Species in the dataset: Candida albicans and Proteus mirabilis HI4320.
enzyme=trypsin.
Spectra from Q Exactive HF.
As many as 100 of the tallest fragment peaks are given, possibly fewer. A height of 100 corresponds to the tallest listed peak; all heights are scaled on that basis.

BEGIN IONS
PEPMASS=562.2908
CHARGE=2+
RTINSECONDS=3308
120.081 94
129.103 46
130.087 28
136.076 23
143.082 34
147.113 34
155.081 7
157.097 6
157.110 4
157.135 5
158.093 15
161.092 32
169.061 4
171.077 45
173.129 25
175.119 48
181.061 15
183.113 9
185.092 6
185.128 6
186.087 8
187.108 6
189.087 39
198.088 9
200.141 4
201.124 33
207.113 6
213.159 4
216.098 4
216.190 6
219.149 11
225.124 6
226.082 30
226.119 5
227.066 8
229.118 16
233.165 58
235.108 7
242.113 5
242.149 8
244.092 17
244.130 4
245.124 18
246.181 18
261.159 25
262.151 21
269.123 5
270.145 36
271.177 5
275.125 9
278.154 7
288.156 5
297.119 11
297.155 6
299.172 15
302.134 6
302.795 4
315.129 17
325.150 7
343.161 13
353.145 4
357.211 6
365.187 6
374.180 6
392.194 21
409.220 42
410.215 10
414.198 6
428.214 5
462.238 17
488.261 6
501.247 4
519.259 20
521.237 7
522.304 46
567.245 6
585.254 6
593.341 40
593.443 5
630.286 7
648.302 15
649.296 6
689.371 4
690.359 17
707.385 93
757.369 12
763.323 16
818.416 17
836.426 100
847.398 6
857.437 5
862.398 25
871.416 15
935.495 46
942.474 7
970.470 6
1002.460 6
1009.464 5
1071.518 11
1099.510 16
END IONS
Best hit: STVENALFSR
ID confidence: near certain
Mass error: +0.1 ppm
Explained intensity: 65%
Bond coverage: 8 of 9
Order not fixed by the main ion series: S1-T2
Assignments:
120.081  imm(F)
157.110  y1-H2O+
157.135  int(AL-CO)
158.093  y1-NH3+
161.092  a2+
171.077  b2-H2O+
173.129  int(TV-CO)
175.119  y1+
183.113  int(TV-H2O)
185.128  int(AL)
186.087  int(NA)
189.087  b2+
201.124  int(TV)
207.113  int(FS-CO)
216.098  int(EN-CO)
226.082  int(EN-H2O)
229.118  int(VE)
233.165  int(LF-CO)
235.108  int(FS)
244.092  int(EN)
245.124  y2-NH3+
261.159  int(LF)
262.151  y2+
270.145  b3-H2O+
288.156  b3+
297.119  int(ENA-H2O)
299.172  int(NAL)
315.129  int(ENA)
325.150  int(VEN-H2O)
343.161  int(VEN)
392.194  y3-NH3+
409.220  y3+
414.198  int(VENA)
428.214  int(ENAL)
522.304  y4+
585.254  b6-NH3+
593.341  y5+
689.371  y6-H2O+
690.359  y6-NH3+
707.385  y6+
818.416  y7-H2O+
836.426  y7+
935.495  y8+